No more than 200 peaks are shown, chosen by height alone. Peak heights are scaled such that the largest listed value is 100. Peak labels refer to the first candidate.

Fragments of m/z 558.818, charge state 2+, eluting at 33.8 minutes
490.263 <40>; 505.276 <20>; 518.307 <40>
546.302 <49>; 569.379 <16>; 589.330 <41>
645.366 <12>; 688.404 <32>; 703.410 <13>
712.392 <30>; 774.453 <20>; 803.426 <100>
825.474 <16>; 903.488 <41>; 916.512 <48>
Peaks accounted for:
490.263: y4
589.330: y5
688.404: y6
803.426: y7
916.512: y8
Candidate: SLIDVVSQQK, probability 99%
Modifications: none
Formula: C48H85N13O17
Calculated monoisotopic mass: 1115.6186 Da
Backbone bonds with an ion: 5 of 9
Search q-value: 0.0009
Observed mass: 1115.621 Da

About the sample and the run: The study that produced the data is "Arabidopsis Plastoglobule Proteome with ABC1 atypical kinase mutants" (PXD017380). The sample comes from Arabidopsis thaliana. The proteins were cleaved with trypsin. The spectra were recorded on Q Exactive.